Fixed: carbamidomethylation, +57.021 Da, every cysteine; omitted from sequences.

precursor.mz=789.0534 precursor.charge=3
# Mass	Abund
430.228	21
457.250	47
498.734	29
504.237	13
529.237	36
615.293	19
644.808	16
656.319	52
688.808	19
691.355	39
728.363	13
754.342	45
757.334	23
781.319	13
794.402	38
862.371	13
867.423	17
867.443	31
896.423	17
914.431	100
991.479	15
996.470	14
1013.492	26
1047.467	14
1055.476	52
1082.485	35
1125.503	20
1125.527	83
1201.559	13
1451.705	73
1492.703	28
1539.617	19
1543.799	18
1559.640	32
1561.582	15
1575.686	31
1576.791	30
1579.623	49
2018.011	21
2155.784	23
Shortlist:
1. RADADPQIEELNVGEAAEPQGR (fairly confident)
Modified residues: none | Molecular formula: C97H157N31O38 | Error: +3.3 ppm | Explained intensity: 41%
Fragment ions: 457.250 -> y4, 498.734 -> b9^2, 529.237 -> b5, 728.363 -> y7, 754.342 -> b7, 867.423 -> b8, 896.423 -> y9-18, 914.431 -> y9, 996.470 -> b9, 1013.492 -> y10, 1125.527 -> b10, 1451.705 -> b13

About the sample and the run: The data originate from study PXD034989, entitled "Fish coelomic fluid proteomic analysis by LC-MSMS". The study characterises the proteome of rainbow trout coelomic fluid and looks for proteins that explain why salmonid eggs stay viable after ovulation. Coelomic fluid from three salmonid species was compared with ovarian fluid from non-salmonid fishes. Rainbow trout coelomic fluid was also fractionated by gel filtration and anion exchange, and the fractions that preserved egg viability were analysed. The proteins were cleaved with trypsin. Run on timsTOF Pro.